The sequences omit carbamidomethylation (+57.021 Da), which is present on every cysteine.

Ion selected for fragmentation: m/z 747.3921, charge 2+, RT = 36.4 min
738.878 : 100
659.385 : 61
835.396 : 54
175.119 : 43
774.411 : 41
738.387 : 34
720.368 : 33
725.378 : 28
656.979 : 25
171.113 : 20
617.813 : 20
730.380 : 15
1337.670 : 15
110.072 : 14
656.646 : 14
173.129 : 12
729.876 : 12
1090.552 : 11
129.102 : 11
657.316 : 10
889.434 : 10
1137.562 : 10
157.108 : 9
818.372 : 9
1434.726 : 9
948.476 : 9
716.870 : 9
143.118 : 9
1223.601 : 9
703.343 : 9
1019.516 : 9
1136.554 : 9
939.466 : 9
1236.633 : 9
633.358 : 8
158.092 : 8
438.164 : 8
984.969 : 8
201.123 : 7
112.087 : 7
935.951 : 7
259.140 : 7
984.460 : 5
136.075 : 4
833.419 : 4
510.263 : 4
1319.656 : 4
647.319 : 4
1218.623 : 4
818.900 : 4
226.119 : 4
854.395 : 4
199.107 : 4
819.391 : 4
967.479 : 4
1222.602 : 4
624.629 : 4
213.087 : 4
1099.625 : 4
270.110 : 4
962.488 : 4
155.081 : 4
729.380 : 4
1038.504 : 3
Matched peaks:
m/z 175.119: y1
m/z 659.385: y6
m/z 774.411: y7
m/z 889.434: y8
m/z 1236.633: y11
m/z 1337.670: y12
m/z 720.368: b6
m/z 835.396: b7
m/z 948.476: b8
m/z 1019.516: b9
m/z 510.263: b9++
m/z 1090.552: b10
m/z 1218.623: b11
m/z 1319.656: b12
m/z 157.108: y1-H2O
m/z 158.092: y1-NH3
m/z 259.140: y2-NH3
m/z 703.343: b6-NH3
m/z 818.372: b7-NH3
m/z 738.387: precursor-H2O++
m/z 738.878: precursor-NH3++
m/z 173.129: internal-TV-CO
m/z 201.123: internal-TV
m/z 112.087: imm R-NH3
Best candidate: RTFTVDDLAAQTR
Confidence: near certain
Mods: none
Chemical formula: C63H104N20O22
Precursor mass error: +4.2 ppm
Bonds covered: 10 of 12
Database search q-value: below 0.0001
Observed mass: 1492.770 Da

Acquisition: Sample origin: Frankia alni ACN14a. Conditions of this sample: strain: ACN14a. Cleaved with trypsin. Note that the instrument was Q Exactive.